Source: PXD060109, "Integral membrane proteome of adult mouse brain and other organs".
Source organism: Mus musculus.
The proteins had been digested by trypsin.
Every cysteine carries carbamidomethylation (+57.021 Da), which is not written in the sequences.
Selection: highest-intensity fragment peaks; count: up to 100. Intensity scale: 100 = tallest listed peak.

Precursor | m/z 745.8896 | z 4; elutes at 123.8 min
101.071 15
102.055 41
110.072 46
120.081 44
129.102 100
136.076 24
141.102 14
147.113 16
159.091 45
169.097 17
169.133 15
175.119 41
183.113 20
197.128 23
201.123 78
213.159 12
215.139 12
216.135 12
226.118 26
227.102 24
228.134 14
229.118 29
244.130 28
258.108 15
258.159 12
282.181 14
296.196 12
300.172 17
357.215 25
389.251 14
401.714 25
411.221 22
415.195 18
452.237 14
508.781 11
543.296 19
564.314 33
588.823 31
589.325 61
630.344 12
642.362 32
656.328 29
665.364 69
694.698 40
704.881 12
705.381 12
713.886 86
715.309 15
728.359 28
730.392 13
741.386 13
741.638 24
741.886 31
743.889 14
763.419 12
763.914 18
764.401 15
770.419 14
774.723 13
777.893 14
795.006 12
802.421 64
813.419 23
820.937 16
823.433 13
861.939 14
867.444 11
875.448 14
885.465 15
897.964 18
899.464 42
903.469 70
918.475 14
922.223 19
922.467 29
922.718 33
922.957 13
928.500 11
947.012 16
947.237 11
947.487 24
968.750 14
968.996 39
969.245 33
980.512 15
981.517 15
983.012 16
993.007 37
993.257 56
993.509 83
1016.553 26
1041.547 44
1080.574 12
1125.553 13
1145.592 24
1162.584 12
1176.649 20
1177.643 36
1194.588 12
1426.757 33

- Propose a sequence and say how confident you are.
  KDIWVQEPESKDVPALEITHTFLER
Match confidence: 0.99
Other possibilities: none

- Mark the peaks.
  101.071: Q immonium
102.055: E immonium
110.072: H immonium
120.081: F immonium
141.102: int(PA-28)
159.091: W immonium
169.097: int(PA)
169.133: int(VP-28)
175.119: y(1)
197.128: int(VP)
201.123: int(DI-28)
215.139: int(IT)
216.135: a(2)
226.118: b(2)-18
227.102: b(2)-17
228.134: int(VQ)
229.118: int(DI)
244.130: b(2)
258.108: int(QE)
282.181: int(PAL)
300.172: int(IW)
357.215: b(3)
401.714: y(6)^2+
411.221: int(PALE)
415.195: int(DIW)
452.237: y(7)^2+
508.781: y(8)^2+
543.296: b(4)
564.314: y(4)
642.362: b(5)
656.328: int(PESKDV)
665.364: y(5)
694.698: y(18)^3+
704.881: y(12)-18^2+
705.381: y(12)-17^2+
713.886: y(12)^2+
728.359: b(12)^2+
741.386: precursor-18^4+
741.638: precursor-17^4+
741.886: precursor-17^4+ isotope
763.419: y(13)^2+
763.914: y(13)^2+ isotope
770.419: b(6)
777.893: b(13)^2+
802.421: y(6)
813.419: y(21)^3+
820.937: y(14)^2+
861.939: b(15)^2+
875.448: y(22)^3+
885.465: y(7)-18
899.464: b(7)
903.469: y(7)
918.475: b(16)^2+
928.500: y(16)^2+
983.012: b(17)^2+
1016.553: y(8)
1041.547: y(18)^2+
1125.553: b(9)
1145.592: y(9)
1194.588: b(10)-18
1426.757: y(12)

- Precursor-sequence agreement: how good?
  Theory gives m/z 745.8908; the error is then -1.6 ppm.